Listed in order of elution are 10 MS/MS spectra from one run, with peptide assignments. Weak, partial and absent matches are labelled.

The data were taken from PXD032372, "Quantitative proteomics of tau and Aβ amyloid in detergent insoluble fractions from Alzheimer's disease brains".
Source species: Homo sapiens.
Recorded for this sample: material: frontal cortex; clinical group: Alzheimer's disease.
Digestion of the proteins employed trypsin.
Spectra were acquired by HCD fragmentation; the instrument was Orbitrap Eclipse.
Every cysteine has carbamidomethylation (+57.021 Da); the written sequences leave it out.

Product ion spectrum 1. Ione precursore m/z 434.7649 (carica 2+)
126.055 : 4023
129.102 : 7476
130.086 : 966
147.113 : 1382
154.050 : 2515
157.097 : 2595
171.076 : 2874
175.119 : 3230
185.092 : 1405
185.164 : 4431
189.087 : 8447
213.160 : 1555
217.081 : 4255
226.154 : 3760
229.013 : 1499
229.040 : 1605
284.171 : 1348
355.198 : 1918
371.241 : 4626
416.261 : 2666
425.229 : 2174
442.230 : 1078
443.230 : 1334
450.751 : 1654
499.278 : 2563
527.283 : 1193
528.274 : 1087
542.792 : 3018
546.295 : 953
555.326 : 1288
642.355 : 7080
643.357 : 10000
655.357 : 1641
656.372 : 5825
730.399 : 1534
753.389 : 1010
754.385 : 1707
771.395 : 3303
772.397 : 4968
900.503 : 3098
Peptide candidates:
1. VLTALSHK	70%
Neutral mass: 867.515 Da
Fragment annotation:
ion	m/z
y1-H2O	129.10
y1-NH3	130.09
y1	147.11
a2	185.16
b2	213.16
y2	284.17
y5	555.33
y6	656.37

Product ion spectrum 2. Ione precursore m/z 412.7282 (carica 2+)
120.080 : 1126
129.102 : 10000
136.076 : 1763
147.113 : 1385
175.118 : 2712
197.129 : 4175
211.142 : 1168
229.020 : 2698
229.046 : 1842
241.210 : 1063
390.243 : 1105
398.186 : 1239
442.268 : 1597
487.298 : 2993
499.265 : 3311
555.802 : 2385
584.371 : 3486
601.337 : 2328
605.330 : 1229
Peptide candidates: no peptide assigned
Neutral mass: 823.442 Da

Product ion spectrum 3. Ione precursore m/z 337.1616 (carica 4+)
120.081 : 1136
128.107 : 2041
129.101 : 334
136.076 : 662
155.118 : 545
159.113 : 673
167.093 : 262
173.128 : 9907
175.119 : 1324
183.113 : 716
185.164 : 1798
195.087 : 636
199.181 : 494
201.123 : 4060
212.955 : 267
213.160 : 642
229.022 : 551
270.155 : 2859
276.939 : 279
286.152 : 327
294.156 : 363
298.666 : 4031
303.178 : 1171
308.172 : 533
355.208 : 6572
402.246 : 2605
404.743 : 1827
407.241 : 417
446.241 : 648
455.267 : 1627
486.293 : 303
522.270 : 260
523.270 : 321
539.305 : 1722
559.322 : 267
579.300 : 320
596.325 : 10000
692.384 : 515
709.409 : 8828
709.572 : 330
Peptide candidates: not identified
Neutral mass: 1344.617 Da

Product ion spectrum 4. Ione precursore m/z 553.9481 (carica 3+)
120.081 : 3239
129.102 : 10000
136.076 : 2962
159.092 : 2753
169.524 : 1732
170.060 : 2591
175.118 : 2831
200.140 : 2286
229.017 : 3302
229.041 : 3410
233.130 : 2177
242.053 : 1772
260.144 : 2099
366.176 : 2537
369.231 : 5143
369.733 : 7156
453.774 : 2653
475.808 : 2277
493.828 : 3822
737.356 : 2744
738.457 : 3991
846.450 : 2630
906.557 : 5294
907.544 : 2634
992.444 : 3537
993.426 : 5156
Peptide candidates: no peptide assigned
Neutral mass: 1658.822 Da

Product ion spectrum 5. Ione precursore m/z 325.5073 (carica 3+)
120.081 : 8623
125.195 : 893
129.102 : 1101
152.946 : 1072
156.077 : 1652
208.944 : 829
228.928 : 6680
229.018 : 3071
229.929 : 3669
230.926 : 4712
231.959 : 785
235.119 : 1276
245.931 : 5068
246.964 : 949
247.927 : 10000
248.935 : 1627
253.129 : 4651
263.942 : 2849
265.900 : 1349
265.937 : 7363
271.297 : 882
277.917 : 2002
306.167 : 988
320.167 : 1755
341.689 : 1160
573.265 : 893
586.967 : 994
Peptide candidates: no reliable match
Neutral mass: 973.500 Da

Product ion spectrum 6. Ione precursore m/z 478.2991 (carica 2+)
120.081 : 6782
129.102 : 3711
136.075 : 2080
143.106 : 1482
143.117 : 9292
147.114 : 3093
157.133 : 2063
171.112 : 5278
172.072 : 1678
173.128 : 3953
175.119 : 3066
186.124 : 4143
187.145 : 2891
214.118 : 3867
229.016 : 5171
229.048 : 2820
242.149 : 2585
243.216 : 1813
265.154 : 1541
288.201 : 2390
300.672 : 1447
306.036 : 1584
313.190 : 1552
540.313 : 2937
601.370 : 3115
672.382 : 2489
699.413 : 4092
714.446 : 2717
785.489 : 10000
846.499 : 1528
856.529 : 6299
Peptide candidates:
1. VAALQNLVK	90%
Backbone bonds with an ion: 5 of 8
Taxon: Homo sapiens
Neutral mass: 954.584 Da
Residues the ladder does not order: Q5-V8
Fragment annotation:
ion	m/z
y1-H2O	129.10
a2	143.12
y1	147.11
b2	171.11
b3	242.15
int. ALQ	313.19
y5	601.37
y6	714.45
y7	785.49
y8	856.53

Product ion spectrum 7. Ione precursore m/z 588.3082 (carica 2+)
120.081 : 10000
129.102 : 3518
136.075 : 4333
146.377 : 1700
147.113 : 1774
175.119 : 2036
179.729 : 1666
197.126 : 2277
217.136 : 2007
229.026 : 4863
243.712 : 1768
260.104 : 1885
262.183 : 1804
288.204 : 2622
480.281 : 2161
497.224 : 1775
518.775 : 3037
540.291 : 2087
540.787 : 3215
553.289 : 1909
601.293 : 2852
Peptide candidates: unassigned
Neutral mass: 1174.602 Da

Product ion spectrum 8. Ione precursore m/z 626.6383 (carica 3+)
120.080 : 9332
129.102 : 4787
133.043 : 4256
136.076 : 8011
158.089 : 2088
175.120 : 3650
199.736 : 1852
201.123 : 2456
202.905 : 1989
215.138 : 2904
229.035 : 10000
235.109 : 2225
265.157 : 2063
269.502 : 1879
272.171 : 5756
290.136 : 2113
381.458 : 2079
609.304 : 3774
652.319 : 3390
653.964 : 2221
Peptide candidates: no confident match
Neutral mass: 1876.893 Da

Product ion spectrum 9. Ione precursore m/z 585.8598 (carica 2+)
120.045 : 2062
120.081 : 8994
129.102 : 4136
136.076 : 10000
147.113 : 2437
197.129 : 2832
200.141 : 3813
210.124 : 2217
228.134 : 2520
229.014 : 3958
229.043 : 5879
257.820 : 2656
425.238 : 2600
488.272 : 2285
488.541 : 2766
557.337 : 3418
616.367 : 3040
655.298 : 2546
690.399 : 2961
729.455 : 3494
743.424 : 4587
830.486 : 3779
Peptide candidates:
1. QVITLLNELK	95%
Backbone bonds with an ion: 5 of 9
Taxon: Homo sapiens
Neutral mass: 1169.705 Da
Residues the ladder does not order: Q1-V2, L6-L9
Fragment annotation:
ion	m/z
y1-H2O	129.10
y1	147.11
a2	200.14
b2-H2O	210.12
b2	228.13
b4-NH3	425.24
y5	616.37
y6	729.46
y7	830.49

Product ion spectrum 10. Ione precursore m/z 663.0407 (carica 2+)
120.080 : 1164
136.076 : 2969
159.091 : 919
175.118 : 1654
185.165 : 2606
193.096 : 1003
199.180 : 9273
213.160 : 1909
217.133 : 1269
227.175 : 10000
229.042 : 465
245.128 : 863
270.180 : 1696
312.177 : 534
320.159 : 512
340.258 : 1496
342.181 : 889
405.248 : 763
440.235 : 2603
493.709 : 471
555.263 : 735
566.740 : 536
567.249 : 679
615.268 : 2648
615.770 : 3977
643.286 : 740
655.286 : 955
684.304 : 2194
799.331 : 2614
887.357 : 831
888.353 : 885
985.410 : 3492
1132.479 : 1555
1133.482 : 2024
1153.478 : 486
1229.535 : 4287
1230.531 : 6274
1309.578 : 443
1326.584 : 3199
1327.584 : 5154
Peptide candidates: no confident match
Neutral mass: 1324.067 Da